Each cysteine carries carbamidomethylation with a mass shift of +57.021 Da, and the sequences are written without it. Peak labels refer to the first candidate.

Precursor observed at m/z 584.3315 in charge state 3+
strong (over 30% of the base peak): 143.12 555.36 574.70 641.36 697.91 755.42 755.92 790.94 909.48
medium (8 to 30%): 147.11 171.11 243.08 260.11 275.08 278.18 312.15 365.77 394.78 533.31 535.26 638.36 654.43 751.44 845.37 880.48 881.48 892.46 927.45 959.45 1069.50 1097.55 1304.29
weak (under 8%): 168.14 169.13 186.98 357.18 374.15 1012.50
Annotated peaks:
mz,ion
143.12,a(2)
171.11,b(2)
278.18,y(5)++
312.15,internal DVP
357.18,b(4)
555.36,y(5)
641.36,y(12)++
654.43,y(6)
697.91,y(13)++
751.44,y(7)-H2O
755.42,y(14)++
755.92,y(14)++ iso1
790.94,y(15)++
880.48,y(8)-H2O
881.48,y(8)-H2O iso1
1097.55,b(11)
Candidate: GLADLGVRAEDVPVLAR [90%]
Molecular formula: C76H131N23O24
Matched intensity: 66%
Bonds covered: 6 of 16
Order not shown by the fragments: G1-L2, G6-D11, P13-R17
Likely co-fragmented peptide: VCNYVSWIK (2+), giving y(1) 147.11, b(2) 260.11, b(3) 374.15, y(4) 533.31, y(7) 909.48, y(8) 1069.50

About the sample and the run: Sample origin: Mycolicibacterium smegmatis. Conditions of this sample: material: cells; genotype: CarD-FLAG; treatment: anhydrotetracycline induction; dose: 1 ng/mL anhydrotetracycline; time: stationary phase (24 h); medium: Middlebrook 7H9 with 0.2% glycerol and 0.05% Tween 80; extract: anti-FLAG immunoprecipitation eluate. Digested with trypsin. Peptides were fragmented with HCD and the spectra were recorded on Orbitrap Fusion Lumos.